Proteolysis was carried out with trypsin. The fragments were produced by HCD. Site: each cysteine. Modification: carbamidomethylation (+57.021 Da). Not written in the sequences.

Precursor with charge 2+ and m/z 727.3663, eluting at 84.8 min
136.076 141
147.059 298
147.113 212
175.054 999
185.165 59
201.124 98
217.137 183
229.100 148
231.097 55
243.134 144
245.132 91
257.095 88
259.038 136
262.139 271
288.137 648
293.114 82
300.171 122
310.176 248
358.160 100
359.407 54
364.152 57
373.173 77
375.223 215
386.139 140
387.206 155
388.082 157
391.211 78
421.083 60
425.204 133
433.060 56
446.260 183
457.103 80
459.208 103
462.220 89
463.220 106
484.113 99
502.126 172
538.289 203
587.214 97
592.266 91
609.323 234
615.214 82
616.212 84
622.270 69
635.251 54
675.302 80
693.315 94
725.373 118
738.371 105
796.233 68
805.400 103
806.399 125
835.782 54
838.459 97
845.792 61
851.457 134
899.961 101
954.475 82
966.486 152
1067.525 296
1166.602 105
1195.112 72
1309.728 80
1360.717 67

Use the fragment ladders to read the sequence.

Charge 2+ and m/z 727.3663 put the neutral mass of the precursor at 1452.718 Da.

The y ladder begins at 19.018 (water plus a proton) and is read from the C-terminus:
y1 147.113: +128.095 = K
y2 262.139: +115.026 = D
y3 375.223: +113.084 = L/I
y4 446.260: +71.037 = A
y5 609.323: +163.063 = Y
y6 738.371: +129.048 = E
y7 851.457: +113.086 = L/I
y8 966.486: +115.029 = D
y9 1067.525: +101.039 = T
y10 1166.602: +99.077 = V
From the last y ion up to MH+: 287.12 = a gap consistent with M + R, or T + W

b series | from N-terminus | start H+ (1.007):
b 175.054: +174.047 = tentatively S + S
b 288.137: +113.083 = L/I
b 387.206: +99.069 = V

These steps get as far as <gap 174.047>LVTDLEYALDK, leaving the gaps open. Mass does not tell L from I, so L stands for either.

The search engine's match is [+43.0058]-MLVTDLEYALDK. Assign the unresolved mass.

174.047 Da is [+43.0058]-M, whose residues add up to 174.046.
Total: 1452.717 Da calculated, 1452.718 Da from the precursor.

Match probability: 0.99
Ions assigned:
imm(Y): 136.076
a1: 147.059
y1: 147.113
b1: 175.054
internal VT: 201.124
internal LE: 243.134
y2: 262.139
b2: 288.137
internal EY: 293.114
internal DLE: 358.160
internal EYA: 364.152
y3: 375.223
b3: 387.206
y4: 446.260
internal TDLE: 459.208
internal YALD: 463.220
y5: 609.323
y6: 738.371
y7: 851.457
y8: 966.486
y9: 1067.525
y10: 1166.602